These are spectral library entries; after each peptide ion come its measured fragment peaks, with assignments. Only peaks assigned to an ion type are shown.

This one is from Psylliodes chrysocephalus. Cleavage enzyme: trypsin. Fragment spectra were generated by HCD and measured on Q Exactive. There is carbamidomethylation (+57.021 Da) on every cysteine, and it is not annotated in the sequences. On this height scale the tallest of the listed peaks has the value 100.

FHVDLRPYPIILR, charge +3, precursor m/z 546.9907
570.866   100 <y9++>,
677.914   72 <y11++>,
497.964   61 <y12+++>,
285.134   56 <b2>,
628.380   28 <y10++>,
120.081   19 <imm F>,
257.139   16 <a2>,
871.537   15 <y7>,
175.119   15 <y1>,
746.444   9 <y12++>,
611.426   8 <y5>,
499.228   8 <b4>,
384.202   7 <b3>,
352.162   6 <HVD internal>,
136.076   5 <imm Y>
ID confidence: 0.90

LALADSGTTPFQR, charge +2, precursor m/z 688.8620
185.129   100 <b2>,
1008.475   68 <y9>,
1079.514   58 <y10>,
893.447   51 <y8>,
157.134   46 <a2>,
298.213   46 <b3>,
547.299   45 <y4>,
806.416   38 <y7>,
648.346   22 <y5>,
300.155   20 <LAD internal>,
175.119   17 <y1>,
1192.599   16 <y11>,
749.395   15 <y6>,
256.165   11 <ALA internal>,
120.081   11 <imm F>,
371.193   9 <ALAD internal>,
632.320   8 <y12++>,
341.255   7 <a4>,
530.271   6 <y4-NH3>,
1061.493   6 <y10-H2O>,
484.275   6 <b5>,
587.797   5 <y11-H2O++>,
990.461   5 <y9-H2O>,
387.190   5 <LADS internal>,
1263.630   5 <y12>,
369.250   5 <b4>,
875.445   4 <y8-H2O>,
303.178   4 <y2>
ID confidence: 0.99

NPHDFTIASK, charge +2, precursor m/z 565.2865
459.737   100 <y8++>,
110.072   28 <imm H>,
234.145   22 <y2>,
556.775   17 <precursor-NH3++>,
781.410   16 <y7>,
129.102   15 <y1-H2O>,
147.113   15 <y1>,
508.266   15 <y9++>,
253.093   12 <HD internal>,
305.181   11 <y3>,
556.278   10 <precursor-H2O++>,
195.077   10 <b2-NH3>,
130.087   9 <y1-NH3>,
84.081   8 <imm K-NH3>,
331.151   8 <b3-H2O>,
86.097   8 <imm L/I>,
666.379   7 <y6>,
918.460   6 <y8>,
216.133   5 <y2-H2O>,
212.103   5 <b2>,
450.729   5 <y8-H2O++>,
235.118   4 <PH internal>,
184.108   4 <a2>,
332.134   4 <b3-NH3>,
501.208   2 <HDFT internal>,
519.310   1 <y5>,
712.305   1 <b6>
ID confidence: 0.99

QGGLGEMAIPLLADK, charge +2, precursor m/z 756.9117
656.396   100 <y6>,
748.405   37 <precursor-H2O++ isotope>,
747.904   36 <precursor-H2O++>,
243.109   29 <b3>,
525.230   27 <b6-NH3>,
396.187   26 <b5-NH3>,
1157.623   25 <y11>,
333.177   25 <y3>,
971.560   24 <y9>,
186.087   20 <b2>,
227.176   20 <LL internal>,
446.261   19 <y4>,
339.165   17 <b4-NH3>,
769.485   16 <y7>,
262.139   15 <y2>,
129.102   14 <y1-H2O>,
510.293   13 <PLLAD internal>,
147.113   13 <y1>,
656.273   12 <b7-NH3>,
211.144   12 <IP internal>,
839.407   11 <b9-H2O>,
199.181   10 <LL-CO internal>,
228.135   10 <GGL internal>,
727.311   10 <b8-NH3>,
328.197   10 <a4>,
324.228   8 <IPL internal>,
356.193   8 <b4>,
187.071   8 <GE internal>,
338.182   8 <b4-H2O>,
1100.599   8 <y10>,
389.148   8 <GEMA internal>,
395.264   8 <AIPL internal>,
183.149   7 <IP-CO internal>,
726.323   7 <b8-H2O>,
857.419   7 <b9>,
226.082   7 <b3-NH3>,
130.086   6 <y1-NH3>,
169.061   6 <b2-NH3>,
225.097   5 <b3-H2O>
ID confidence: 0.99